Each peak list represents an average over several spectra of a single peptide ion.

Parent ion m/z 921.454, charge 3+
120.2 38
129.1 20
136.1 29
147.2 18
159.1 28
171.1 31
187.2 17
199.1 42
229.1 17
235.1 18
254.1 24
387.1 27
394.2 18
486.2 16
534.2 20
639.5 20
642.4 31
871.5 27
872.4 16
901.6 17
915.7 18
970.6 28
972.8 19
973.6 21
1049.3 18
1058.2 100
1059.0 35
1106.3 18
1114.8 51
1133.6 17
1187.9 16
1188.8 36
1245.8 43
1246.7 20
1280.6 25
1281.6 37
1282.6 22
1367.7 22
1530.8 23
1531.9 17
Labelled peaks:
y1 +K	147.2
y4 +PLE	486.2
y5 +R	642.4
y7 +ND	871.5
y8 +V	970.6
y9 +Y	1133.6
y10 +F	1280.6
y11 +S	1367.7
y12 +Y	1530.8
y15(2+) +N(+0.98)HY	973.6
y17(2+) +GI	1058.2
y18(2+) +I	1114.8
y19(2+) +F	1188.8
y20(2+) +D	1245.8
b2 +GT	159.1
b4 +LD	387.1
b5 +F	534.2
b20(2+)	1187.9
y1-H2O	129.1
b3-H2O	254.1
Imm-F	120.2
Imm-Y	136.1
y7 M+1	872.4
y12 M+1	1531.9
Shortlist:
- GTLDFIGIN(+0.98)HYYSFYVNDRPLEK 99%
Theoretical neutral mass: 2761.3388 Da; Matched intensity: 65%; Cleavages seen: 16 of 22

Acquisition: The sample originates from Zea mays. Peptide fragmentation: HCD. Fragment tolerance: 0.5 m/z.